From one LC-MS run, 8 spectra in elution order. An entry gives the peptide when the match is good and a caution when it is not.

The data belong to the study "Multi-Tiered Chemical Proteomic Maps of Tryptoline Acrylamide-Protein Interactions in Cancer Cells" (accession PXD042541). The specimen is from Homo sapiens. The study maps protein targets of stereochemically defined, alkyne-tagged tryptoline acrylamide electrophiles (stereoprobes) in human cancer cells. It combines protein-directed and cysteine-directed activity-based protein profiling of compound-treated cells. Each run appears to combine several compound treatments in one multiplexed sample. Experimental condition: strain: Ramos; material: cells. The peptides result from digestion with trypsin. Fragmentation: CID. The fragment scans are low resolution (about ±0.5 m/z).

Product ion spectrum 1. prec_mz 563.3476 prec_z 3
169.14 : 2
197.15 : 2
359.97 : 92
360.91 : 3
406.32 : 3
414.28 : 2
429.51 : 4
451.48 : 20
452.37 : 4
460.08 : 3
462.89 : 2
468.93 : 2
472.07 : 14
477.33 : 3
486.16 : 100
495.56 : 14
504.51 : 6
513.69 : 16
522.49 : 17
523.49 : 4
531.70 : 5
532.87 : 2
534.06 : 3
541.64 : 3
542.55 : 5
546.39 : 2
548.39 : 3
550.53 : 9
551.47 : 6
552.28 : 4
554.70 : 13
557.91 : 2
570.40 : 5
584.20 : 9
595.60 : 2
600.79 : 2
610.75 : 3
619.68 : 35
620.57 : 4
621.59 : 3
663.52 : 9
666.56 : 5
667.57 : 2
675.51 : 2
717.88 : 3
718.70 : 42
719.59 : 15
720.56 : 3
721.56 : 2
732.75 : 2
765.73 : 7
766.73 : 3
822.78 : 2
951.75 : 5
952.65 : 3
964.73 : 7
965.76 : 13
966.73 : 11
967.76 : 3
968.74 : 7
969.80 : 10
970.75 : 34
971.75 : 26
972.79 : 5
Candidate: DK[+304.2071]DPPIPVAK[+304.2071]
P(correct): 99%
Backbone bonds with an ion: 6 of 9
Organism: Homo sapiens
Interpreted peaks: 451.48: y1, 522.49: y2, 718.70: y4, 359.97: y4^2, 513.69: y7^2, 548.39: b2, 663.52: b3, 429.51: b5^2, 970.75: b6, 486.16: b6^2, 584.20: b8^2, 619.68: b9^2, 452.37: y1+i, 523.49: y2+i, 719.59: y4+i, 971.75: b6+i

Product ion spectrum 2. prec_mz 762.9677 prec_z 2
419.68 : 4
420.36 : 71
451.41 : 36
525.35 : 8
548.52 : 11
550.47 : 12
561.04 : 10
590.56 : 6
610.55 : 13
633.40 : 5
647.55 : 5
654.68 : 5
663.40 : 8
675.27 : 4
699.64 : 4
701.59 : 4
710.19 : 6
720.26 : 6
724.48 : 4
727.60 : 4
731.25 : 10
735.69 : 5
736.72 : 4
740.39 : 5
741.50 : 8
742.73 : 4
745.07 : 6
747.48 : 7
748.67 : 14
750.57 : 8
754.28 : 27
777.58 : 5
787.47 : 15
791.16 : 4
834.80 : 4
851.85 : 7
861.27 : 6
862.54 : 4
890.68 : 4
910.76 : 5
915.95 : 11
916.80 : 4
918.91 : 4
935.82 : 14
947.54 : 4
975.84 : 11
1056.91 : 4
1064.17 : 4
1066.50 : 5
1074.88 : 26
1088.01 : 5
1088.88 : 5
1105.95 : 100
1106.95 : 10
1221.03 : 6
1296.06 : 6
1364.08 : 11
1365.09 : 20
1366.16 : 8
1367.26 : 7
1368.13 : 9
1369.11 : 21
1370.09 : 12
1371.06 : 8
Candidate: [+304.2071]-N[+0.9840]GIGTNLVK[+304.2071]
P(correct): 98%
Backbone bonds with an ion: 7 of 8
Organism: Homo sapiens
Interpreted peaks: 451.41: y1, 550.47: y2, 663.40: y3, 935.82: y6, 1105.95: y8, 420.36: b1, 590.56: b3, 647.55: b4, 748.67: b5, 862.54: b6, 975.84: b7, 1074.88: b8, 1088.01: y8-18, 1056.91: b8-18, 754.28: prec-18^2, 1106.95: y8+i

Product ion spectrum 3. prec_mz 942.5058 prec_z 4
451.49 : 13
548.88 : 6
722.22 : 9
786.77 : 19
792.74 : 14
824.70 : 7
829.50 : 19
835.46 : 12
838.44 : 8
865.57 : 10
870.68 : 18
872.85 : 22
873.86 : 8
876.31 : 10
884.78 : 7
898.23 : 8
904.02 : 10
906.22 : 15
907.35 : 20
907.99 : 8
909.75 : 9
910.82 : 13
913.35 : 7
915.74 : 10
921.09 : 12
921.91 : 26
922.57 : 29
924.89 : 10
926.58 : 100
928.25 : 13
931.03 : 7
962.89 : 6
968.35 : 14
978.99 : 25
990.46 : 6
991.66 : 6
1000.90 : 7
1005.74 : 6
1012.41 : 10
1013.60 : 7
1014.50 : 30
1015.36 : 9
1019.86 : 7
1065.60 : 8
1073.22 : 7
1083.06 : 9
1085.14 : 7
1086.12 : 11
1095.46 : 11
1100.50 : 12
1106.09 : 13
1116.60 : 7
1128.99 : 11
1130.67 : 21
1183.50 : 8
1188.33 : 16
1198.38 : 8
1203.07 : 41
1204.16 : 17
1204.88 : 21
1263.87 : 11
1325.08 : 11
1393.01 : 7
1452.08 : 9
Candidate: [+304.2071]-DGQM[+15.9949]LPGEDEPLHALVTAN[+0.9840]TMENVK[+304.2071]K[+304.2071]
P(correct): 55%
Lower-ranked matches: [+304.2071]-DGQM[+15.9949]LPGEDEPLHALVTANTMEN[+0.9840]VK[+304.2071]K[+304.2071] (20%); [+304.2071]-DGQM[+15.9949]LPGEDEPLHALVTANTMENVK[+304.2071]K[+304.2071] picked at isotope +1 (5%); [+304.2071]-DGQMLP[+15.9949]GEDEPLHALVTAN[+0.9840]TMENVK[+304.2071]K[+304.2071] (5%); other (15%)
Organism: Homo sapiens
Interpreted peaks (top candidate): 451.49: y1, 548.88: y4^2, 922.57: y11^2, 1014.50: y13^2, 1083.06: y14^2, 1188.33: y16^2, 792.74: y16^3, 1452.08: y21^2, 968.35: y21^3, 1116.60: y25^3, 870.68: b13^2, 906.22: b14^2, 1012.41: b16^2, 1393.01: b23^2, 865.57: b5 or y2-18, 1130.67: y15-18^2 or b8-18

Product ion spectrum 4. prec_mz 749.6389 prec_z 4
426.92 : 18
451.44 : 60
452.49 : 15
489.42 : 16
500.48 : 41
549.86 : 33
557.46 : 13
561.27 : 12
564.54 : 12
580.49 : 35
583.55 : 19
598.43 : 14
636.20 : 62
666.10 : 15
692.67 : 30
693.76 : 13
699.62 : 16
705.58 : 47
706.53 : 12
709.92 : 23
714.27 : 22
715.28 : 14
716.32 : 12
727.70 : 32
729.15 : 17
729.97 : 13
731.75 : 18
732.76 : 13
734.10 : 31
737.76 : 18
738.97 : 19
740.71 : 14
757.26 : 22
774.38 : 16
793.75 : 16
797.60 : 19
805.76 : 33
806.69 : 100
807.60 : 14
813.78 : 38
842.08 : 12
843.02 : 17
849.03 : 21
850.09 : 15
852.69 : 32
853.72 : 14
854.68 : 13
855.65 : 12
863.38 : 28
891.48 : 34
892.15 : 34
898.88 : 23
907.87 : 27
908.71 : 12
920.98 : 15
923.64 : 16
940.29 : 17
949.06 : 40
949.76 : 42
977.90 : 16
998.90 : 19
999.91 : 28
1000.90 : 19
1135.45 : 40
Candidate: [+304.2071]-LASEFFVDGLDSDESTLEHFK[+304.2071] picked at isotope +1
P(correct): 99%
Backbone bonds with an ion: 12 of 20
Organism: Homo sapiens
Interpreted peaks: 451.44: y1, 598.43: y2, 977.90: y5, 806.69: y11^2, 863.38: y12^2, 891.48: y13^2, 949.06: y14^2, 998.90: y15^2, 489.42: b2, 705.58: b4, 852.69: b5, 692.67: b10^2, 793.75: b12^2, 580.49: y2-18, 452.49: y1+i, 706.53: b4+i, 853.72: b5+i

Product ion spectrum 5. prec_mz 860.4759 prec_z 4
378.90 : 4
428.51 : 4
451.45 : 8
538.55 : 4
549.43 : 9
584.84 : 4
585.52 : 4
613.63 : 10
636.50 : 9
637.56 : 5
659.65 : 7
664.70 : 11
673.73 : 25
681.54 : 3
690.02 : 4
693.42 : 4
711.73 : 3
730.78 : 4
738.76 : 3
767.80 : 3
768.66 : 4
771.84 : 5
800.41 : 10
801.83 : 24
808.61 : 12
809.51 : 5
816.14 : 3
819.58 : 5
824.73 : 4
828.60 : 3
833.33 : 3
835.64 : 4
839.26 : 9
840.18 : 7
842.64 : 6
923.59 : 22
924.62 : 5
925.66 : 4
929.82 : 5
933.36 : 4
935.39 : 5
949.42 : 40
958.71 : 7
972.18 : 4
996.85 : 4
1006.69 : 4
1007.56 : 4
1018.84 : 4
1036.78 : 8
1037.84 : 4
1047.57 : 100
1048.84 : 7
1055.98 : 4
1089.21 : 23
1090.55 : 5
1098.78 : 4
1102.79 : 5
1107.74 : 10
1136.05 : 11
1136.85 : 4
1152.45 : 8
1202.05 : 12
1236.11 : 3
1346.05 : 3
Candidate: [+304.2071]-AAPDPVLEAGPVAHGPLPVPLVLDN[+0.9840]GSFQVR picked at isotope +1
P(correct): 30%
Lower-ranked matches: other (70%)
Interpreted peaks: 549.43: y4, 636.50: y5, 693.42: y6, 808.61: y7, 923.59: y8, 1036.78: y9, 1346.05: y12, 673.73: y12^2, 1136.05: y22^2, 1236.11: y24^2, 659.65: b4, 613.63: b10^2, 949.42: b17^2, 1047.57: b19^2, 1152.45: b21^2, 1202.05: b22^2, 637.56: y5+i, 809.51: y7+i, 924.62: y8+i, 1037.84: y9+i

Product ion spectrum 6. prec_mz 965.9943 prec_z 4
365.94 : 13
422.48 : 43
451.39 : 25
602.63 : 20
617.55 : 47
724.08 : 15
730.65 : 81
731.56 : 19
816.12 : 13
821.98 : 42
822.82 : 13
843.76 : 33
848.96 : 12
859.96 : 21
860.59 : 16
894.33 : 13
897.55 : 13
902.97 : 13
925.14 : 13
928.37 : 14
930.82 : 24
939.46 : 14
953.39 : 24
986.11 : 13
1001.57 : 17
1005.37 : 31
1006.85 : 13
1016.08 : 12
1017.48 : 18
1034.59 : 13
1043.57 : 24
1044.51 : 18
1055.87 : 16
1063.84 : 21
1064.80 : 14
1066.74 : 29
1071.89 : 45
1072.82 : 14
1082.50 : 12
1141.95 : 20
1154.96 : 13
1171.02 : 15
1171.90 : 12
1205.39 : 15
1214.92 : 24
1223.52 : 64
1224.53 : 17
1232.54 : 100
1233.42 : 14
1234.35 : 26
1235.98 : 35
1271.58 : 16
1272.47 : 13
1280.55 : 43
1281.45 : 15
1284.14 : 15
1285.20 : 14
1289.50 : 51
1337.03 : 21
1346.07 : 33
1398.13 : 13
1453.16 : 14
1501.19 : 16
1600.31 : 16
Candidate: [+304.2071]-ALQLILDVLNPETSEDENDRVVVTDDSDERR picked at isotope +1
P(correct): 75%
Lower-ranked matches: [+304.2071]-ALQLILDVLNPETSEDEN[+0.9840]DRVVVTDDSDERR (5%); other (20%)
Organism: Homo sapiens
Interpreted peaks (top candidate): 724.08: y12^2, 902.97: y15^2, 602.63: y15^3, 1232.54: y21^2, 821.98: y21^3, 1289.50: y22^2, 859.96: y22^3, 1346.07: y23^2, 930.82: y24^3, 1006.85: y26^3, 617.55: b3, 730.65: b4, 843.76: b5, 422.48: b5^2, 1071.89: b7, 1171.02: b8, 1284.14: b9, 1398.13: b10, 1600.31: b26^2, 731.56: b4+i, 1072.82: b7+i, 1171.90: b8+i, 1285.20: b9+i

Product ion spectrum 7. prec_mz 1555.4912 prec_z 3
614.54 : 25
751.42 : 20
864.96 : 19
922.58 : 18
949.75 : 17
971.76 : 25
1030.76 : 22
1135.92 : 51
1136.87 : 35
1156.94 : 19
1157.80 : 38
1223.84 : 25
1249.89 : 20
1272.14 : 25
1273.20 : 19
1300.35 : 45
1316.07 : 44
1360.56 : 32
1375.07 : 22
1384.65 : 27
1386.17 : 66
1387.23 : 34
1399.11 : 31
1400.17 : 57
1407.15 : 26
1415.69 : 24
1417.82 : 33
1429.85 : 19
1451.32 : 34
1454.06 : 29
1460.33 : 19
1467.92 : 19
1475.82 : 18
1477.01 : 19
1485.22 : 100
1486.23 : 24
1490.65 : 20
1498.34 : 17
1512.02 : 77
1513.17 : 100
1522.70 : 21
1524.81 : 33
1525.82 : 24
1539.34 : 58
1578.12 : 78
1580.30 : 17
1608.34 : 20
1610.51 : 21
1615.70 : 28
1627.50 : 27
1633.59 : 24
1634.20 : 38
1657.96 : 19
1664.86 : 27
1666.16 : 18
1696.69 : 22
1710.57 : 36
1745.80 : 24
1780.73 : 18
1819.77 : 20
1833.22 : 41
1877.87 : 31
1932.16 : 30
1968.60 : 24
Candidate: [+304.2071]-IIPTLEEGLQLPSPTATSQLPLESDAVEC[+57.0215]LNYQHYK[+304.2071] picked at isotope +1
P(correct): 85%
Lower-ranked matches: other (15%)
Backbone bonds with an ion: 15 of 35
Organism: Homo sapiens
Interpreted peaks: 614.54: y2, 751.42: y3, 1156.94: y6, 1429.85: y8, 1657.96: y10, 864.96: y11^2, 922.58: y12^2, 1030.76: y14^2, 1135.92: y16^2, 1386.17: y21^2, 1485.22: y23^2, 1633.59: y26^2, 971.76: b6, 1157.80: b8, 1399.11: b10, 1512.02: b11, 1475.82: y23-18^2, 1745.80: b30-18^2 or y28-17^2

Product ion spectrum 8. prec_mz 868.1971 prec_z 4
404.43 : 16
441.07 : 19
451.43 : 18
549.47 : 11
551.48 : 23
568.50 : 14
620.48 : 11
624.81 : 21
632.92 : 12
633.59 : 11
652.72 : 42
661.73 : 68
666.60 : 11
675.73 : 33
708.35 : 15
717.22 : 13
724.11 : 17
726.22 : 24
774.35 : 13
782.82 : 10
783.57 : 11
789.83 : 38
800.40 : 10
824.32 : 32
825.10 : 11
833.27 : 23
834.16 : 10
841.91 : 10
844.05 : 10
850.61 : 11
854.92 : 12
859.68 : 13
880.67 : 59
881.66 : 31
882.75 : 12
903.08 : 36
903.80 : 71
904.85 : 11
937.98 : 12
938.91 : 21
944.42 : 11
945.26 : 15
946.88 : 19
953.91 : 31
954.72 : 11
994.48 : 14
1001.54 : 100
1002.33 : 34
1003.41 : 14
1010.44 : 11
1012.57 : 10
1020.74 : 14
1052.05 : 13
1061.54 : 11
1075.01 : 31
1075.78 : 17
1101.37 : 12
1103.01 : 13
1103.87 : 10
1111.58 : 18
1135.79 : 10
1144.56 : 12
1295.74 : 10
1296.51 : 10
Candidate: [+304.2071]-VFPNEEDLTDLQVTIEGPEGTPYAGGLFR picked at isotope +1
P(correct): 90%
Lower-ranked matches: [+304.2071]-VFPNEEDLTDLQ[+0.9840]VTIEGPEGTPYAGGLFR (5%)
Backbone bonds with an ion: 12 of 28
Organism: Homo sapiens
Interpreted peaks (top candidate): 549.47: y5, 620.48: y6, 783.57: y7, 880.67: y8, 441.07: y8^2, 661.73: y13^2, 726.22: y14^2, 782.82: y15^2, 833.27: y16^2, 946.88: y18^2, 404.43: b1, 551.48: b2, 1135.79: b7, 903.08: b13^2, 953.91: b14^2, 1010.44: b15^2, 1075.01: b16^2, 1020.74: b6 or y10-18, 881.66: y8+i